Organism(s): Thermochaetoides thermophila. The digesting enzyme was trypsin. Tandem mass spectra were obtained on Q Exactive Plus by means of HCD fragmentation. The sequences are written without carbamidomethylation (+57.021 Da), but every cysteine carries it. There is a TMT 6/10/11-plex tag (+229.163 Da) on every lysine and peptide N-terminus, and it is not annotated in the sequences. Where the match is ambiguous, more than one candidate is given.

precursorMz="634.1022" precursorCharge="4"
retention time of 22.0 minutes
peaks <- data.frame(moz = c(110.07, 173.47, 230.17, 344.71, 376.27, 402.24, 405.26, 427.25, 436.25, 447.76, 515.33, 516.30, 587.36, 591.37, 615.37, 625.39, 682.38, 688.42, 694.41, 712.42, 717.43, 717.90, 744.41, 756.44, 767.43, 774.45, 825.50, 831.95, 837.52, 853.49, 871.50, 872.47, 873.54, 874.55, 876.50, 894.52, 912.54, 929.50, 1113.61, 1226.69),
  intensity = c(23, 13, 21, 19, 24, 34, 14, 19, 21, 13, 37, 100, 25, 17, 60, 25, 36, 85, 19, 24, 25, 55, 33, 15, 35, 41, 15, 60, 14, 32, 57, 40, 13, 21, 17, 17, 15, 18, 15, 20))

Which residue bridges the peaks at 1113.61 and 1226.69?
The distance between the peaks is 113.08, which fits the residue mass of leucine or isoleucine (L/I), 113.08.

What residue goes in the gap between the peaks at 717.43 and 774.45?
gap=57.02; residue=glycine (G); residue mass=57.02

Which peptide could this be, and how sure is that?
* TGQVEQIQLHAVEPGTTINIR [secure]

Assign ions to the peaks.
[(402.24, "y(3)"), (515.33, "y(4)"), (717.43, "y(6)"), (774.45, "y(7)"), (871.50, "y(8)"), (436.25, "y(8)^2+"), (516.30, "b(3)"), (615.37, "b(4)"), (744.41, "b(5)"), (872.47, "b(6)"), (1113.61, "b(8)"), (1226.69, "b(9)"), (682.38, "b(10)^2+"), (717.90, "b(11)^2+"), (767.43, "b(12)^2+"), (831.95, "b(13)^2+"), (756.44, "y(7)-H2O"), (853.49, "y(8)-H2O"), (427.25, "y(8)-H2O^2+"), (110.07, "H immonium"), (230.17, "tag ion")]